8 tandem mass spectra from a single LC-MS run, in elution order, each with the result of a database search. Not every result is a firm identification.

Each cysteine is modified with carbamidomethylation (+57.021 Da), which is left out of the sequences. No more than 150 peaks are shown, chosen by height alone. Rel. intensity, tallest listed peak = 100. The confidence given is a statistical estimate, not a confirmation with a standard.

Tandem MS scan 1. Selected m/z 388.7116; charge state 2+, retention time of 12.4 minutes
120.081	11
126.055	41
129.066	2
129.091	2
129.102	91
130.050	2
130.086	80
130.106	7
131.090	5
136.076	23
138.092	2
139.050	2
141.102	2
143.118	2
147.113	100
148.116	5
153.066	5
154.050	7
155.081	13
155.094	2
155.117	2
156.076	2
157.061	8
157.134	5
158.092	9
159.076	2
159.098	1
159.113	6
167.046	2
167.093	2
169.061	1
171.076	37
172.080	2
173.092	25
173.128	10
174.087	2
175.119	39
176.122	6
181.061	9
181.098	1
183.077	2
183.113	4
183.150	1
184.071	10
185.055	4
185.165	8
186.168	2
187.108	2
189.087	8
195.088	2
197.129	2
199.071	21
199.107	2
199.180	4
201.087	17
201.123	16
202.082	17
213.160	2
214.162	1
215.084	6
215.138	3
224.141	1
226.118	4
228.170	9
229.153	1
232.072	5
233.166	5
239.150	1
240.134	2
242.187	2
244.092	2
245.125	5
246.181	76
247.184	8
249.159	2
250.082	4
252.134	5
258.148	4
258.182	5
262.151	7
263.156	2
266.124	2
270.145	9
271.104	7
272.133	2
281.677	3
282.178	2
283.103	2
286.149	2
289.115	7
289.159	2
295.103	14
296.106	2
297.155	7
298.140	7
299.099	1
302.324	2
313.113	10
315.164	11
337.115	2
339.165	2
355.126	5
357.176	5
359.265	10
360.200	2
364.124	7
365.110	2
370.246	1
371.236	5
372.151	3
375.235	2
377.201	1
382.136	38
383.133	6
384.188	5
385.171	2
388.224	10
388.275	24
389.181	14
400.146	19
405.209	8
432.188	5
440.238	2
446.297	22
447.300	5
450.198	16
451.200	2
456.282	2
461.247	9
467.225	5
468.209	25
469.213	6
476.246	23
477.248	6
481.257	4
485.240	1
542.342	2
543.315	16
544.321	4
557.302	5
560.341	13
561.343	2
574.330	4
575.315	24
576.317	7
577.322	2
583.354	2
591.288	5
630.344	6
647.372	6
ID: ESNSIVK
Probability correct: 98%
Next best: none
Fragment ions: [(147.113, "y1+"), (129.102, "y1-H2O+"), (130.086, "y1-NH3+"), (246.181, "y2+"), (446.297, "y4+"), (199.071, "b2-H2O+"), (400.146, "b4-H2O+"), (543.315, "y5-NH3+"), (560.341, "y5+"), (315.164, "int NSI"), (359.265, "y3+"), (313.113, "b3-H2O+"), (228.170, "y2-H2O+"), (189.087, "a2+"), (247.184, "y2+ 13C"), (271.104, "int SNS-H2O"), (130.106, "y1-H2O+ 13C"), (297.155, "int NSI-H2O"), (289.115, "int SNS"), (647.372, "y6+"), (630.344, "y6-NH3+"), (148.116, "y1+ 13C"), (131.090, "y1-NH3+ 13C"), (447.300, "y4+ 13C"), (544.321, "y5-NH3+ 13C"), (215.138, "y4-NH3++"), (561.343, "y5+ 13C"), (229.153, "y2-NH3+")]

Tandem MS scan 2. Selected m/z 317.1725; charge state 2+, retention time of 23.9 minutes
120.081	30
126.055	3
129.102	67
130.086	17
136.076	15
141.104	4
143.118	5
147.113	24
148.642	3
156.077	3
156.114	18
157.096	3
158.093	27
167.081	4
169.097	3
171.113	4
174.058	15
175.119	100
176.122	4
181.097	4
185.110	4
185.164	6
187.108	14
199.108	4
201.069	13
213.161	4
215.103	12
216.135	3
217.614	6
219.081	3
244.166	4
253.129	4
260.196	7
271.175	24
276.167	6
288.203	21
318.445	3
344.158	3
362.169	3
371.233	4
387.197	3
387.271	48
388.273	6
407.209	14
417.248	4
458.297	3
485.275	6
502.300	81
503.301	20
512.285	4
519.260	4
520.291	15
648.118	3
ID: unknown

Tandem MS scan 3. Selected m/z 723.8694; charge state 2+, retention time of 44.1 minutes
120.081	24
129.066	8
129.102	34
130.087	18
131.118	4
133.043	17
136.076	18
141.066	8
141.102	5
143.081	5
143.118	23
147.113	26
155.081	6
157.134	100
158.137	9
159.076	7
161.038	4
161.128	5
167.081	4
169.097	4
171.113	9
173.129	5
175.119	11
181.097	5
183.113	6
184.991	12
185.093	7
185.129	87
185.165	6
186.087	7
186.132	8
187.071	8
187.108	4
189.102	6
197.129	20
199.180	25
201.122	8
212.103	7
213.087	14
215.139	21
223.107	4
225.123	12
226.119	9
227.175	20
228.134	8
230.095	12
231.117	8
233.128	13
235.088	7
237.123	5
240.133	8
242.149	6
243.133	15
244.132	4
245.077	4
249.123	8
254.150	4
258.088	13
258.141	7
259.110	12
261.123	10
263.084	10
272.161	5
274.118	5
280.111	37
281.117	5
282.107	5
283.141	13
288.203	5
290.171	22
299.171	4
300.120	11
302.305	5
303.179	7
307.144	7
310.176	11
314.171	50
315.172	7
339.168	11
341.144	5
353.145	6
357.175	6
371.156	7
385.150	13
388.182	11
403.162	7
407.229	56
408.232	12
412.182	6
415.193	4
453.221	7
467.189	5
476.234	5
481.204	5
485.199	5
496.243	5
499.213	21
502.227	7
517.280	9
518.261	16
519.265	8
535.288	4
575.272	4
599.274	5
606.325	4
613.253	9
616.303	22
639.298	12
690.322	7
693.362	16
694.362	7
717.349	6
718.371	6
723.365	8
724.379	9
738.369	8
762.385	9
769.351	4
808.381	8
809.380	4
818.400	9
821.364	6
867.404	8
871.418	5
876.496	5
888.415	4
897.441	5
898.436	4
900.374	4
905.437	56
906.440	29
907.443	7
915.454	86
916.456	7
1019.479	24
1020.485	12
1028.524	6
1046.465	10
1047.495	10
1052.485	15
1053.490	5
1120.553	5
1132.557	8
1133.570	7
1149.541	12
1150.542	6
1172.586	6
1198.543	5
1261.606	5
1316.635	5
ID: AIEINPDSAQPYK selected as M+1
Probability correct: 90%
Next best: none
Fragment ions: [(157.134, "a2+"), (185.129, "b2+"), (407.229, "y3+"), (905.437, "y8+"), (314.171, "b3+"), (129.102, "y1-H2O+"), (906.440, "y8+ 13C"), (147.113, "y1+"), (1019.479, "y9+"), (499.213, "int PDSAQ"), (130.087, "y1-NH3+"), (136.076, "Y immonium"), (518.261, "y4-NH3+"), (693.362, "y6+"), (1020.485, "y9+ 13C"), (408.232, "y3+ 13C"), (310.176, "y2+"), (339.168, "int EIN-H2O"), (300.120, "int PDS"), (158.137, "a2+ 13C"), (517.280, "y4-H2O+"), (1132.557, "y10+"), (808.381, "y7+"), (723.365, "p++"), (186.132, "b2+ 13C"), (519.265, "y4-NH3+ 13C"), (371.156, "int PDSA"), (315.172, "b3+ 13C"), (1133.570, "y10+ 13C"), (907.443, "y8+ 13C2"), (694.362, "y6+ 13C"), (453.221, "y8++"), (357.175, "int EIN"), (1261.606, "y11+"), (282.107, "int PDS-H2O"), (809.380, "y7+ 13C"), (535.288, "y4+"), (888.415, "y8-NH3+"), (606.325, "y5+")]

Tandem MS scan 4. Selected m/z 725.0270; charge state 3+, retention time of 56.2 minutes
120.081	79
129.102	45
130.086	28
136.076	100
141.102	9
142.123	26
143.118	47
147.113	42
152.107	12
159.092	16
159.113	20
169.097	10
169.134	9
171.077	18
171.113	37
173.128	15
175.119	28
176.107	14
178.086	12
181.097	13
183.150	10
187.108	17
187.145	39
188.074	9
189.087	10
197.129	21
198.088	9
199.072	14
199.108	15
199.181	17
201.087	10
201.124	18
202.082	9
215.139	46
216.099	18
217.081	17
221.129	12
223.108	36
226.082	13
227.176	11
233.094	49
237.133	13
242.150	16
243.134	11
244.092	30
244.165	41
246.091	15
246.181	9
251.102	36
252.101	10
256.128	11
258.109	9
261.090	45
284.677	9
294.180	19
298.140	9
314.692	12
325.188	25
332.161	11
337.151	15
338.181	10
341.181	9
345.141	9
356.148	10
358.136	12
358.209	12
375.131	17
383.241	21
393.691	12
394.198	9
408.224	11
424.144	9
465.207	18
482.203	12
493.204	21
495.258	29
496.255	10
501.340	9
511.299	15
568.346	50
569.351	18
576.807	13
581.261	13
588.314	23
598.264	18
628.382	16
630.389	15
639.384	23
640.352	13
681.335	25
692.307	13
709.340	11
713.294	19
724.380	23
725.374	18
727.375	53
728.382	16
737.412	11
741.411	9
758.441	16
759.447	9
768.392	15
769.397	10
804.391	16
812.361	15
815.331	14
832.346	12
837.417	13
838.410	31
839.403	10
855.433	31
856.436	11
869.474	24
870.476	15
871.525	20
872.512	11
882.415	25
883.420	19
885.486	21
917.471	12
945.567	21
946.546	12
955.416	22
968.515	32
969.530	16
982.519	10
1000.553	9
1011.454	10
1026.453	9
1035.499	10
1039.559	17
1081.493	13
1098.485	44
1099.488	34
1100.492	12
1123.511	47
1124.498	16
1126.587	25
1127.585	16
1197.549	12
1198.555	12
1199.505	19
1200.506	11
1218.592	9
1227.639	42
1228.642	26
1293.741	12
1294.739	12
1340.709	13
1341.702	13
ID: unknown

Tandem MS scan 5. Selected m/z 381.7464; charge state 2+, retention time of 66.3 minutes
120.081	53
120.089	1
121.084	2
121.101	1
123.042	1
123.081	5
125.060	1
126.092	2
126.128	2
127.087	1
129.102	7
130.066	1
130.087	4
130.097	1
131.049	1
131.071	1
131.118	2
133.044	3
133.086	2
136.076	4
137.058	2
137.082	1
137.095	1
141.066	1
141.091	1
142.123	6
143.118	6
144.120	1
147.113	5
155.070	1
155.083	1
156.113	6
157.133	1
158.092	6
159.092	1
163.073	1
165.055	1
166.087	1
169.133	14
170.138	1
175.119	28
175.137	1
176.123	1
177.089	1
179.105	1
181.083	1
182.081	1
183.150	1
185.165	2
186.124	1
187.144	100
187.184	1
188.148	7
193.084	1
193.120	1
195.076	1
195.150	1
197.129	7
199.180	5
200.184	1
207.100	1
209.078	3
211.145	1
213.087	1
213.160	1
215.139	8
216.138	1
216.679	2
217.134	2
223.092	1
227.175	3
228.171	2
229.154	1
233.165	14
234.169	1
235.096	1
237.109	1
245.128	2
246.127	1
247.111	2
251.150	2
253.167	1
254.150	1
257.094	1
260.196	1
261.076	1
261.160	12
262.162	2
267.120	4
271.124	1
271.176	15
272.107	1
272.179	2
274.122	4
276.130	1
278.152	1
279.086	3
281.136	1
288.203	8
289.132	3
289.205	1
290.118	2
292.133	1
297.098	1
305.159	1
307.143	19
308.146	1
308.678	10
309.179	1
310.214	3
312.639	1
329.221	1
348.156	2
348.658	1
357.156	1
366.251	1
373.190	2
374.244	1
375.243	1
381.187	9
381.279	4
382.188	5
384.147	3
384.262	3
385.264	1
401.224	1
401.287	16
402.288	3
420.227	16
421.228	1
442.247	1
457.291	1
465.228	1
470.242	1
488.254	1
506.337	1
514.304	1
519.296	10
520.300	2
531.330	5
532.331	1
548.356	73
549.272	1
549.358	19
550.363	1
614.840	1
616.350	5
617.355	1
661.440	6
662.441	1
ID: not identified

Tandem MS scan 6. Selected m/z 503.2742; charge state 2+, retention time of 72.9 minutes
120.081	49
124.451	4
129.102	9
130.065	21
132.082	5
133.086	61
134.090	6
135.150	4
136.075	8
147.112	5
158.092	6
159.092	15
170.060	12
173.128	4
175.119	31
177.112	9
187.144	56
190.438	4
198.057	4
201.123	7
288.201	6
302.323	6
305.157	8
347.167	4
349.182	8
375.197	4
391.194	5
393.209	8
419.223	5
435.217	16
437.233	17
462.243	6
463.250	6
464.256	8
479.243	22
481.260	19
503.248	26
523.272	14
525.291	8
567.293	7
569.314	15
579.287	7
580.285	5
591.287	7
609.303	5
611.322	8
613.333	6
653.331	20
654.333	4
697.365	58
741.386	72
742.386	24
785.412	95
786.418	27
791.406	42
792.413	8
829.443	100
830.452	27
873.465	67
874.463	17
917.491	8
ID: not identified

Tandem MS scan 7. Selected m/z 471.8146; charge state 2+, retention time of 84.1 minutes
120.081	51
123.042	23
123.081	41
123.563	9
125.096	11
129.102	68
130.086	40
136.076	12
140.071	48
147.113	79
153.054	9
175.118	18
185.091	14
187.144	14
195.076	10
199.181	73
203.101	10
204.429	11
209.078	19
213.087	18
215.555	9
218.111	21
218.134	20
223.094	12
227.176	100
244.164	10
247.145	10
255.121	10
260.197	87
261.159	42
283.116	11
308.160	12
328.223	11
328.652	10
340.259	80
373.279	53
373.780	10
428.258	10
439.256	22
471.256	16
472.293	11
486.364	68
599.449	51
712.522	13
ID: ETLLLLLK
Probability correct: 98%
Next best: none
Fragment ions: [(260.197, "y2+"), (340.259, "int LLL"), (147.113, "y1+"), (129.102, "y1-H2O+"), (486.364, "y4+"), (373.279, "y3+"), (599.449, "y5+"), (130.086, "y1-NH3+"), (439.256, "b4-H2O+"), (213.087, "b2-H2O+"), (712.522, "y6+"), (328.223, "int TLL"), (203.101, "a2+")]

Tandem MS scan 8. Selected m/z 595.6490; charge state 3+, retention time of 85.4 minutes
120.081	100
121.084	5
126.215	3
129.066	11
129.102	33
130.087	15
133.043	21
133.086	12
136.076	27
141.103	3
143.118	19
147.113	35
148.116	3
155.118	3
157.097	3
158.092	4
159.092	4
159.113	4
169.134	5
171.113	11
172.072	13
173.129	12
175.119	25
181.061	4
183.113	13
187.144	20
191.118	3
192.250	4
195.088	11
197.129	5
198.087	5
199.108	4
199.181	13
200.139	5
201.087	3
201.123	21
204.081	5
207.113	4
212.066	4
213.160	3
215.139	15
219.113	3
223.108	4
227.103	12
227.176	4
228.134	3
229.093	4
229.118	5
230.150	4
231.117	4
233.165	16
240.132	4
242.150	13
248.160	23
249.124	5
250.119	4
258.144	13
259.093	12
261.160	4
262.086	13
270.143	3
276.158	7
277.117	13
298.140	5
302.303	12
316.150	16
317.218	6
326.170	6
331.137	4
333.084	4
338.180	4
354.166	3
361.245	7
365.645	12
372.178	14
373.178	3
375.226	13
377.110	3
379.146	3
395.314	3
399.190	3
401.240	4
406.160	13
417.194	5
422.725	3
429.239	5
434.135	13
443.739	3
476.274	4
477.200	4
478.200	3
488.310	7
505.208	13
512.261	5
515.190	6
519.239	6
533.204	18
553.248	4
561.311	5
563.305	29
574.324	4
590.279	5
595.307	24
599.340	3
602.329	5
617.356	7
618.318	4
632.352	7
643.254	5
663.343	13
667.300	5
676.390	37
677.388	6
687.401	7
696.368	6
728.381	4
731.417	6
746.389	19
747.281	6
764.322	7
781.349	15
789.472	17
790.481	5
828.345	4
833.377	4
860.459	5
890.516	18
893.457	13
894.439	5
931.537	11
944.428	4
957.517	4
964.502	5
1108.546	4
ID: NGGLGHMNITLLSDITK selected as M+1
Probability correct: 90%
Next best: none
Fragment ions: [(676.390, "y6+"), (147.113, "y1+"), (129.102, "y1-H2O+"), (563.305, "y5+"), (248.160, "y2+"), (890.516, "y8+"), (789.472, "y7+"), (316.150, "int LSD"), (781.349, "b8+"), (130.087, "y1-NH3+"), (172.072, "b2+"), (764.322, "b8-NH3+"), (361.245, "y3+"), (677.388, "y6+ 13C"), (298.140, "int LSD-H2O"), (667.300, "b7+"), (790.481, "y7+ 13C"), (476.274, "y4+"), (229.093, "b3+"), (212.066, "b3-NH3+"), (230.150, "y2-H2O+"), (228.134, "int GGL"), (148.116, "y1+ 13C")]

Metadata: Species sampled: Mus musculus. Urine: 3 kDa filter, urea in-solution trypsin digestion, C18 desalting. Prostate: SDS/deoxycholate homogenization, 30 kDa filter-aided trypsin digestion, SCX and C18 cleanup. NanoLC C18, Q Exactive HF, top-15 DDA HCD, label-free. The digesting enzyme was trypsin. Fragment ions were generated by HCD.